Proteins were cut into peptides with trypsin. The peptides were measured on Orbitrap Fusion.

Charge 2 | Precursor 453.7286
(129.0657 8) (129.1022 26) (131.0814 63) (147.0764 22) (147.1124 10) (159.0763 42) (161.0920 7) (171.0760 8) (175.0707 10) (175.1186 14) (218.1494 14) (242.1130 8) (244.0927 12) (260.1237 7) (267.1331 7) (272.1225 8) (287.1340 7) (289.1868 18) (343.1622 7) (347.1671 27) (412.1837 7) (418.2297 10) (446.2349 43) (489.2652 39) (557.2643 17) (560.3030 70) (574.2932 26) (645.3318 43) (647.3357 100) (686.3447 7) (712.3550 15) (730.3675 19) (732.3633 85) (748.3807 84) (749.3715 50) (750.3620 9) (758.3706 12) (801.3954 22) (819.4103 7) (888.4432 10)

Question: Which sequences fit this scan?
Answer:
1. SATSAAEAAK (0.99)

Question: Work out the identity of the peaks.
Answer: 647.34 = y_7 | 748.38 = y_8 | 560.30 = y_6 | 131.08 = a_2 | 159.08 = b_2 | 489.27 = y_5 | 129.10 = y_1-H2O | 730.37 = y_8-H2O | 289.19 = y_3 | 218.15 = y_2 | 147.11 = y_1 | 418.23 = y_4 | 242.11 = b_3-H2O | 272.12 = internal AAE | 343.16 = internal AAEA | 260.12 = b_3

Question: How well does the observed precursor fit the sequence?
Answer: Error in ppm: -3.1 (calculated m/z 453.7300).

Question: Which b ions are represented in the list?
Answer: b2 and b3.

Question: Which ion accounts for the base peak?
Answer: The ion observed at m/z 647.3357 is y_7. It represents the last 7 residues (SAAEAAK), charge 1+.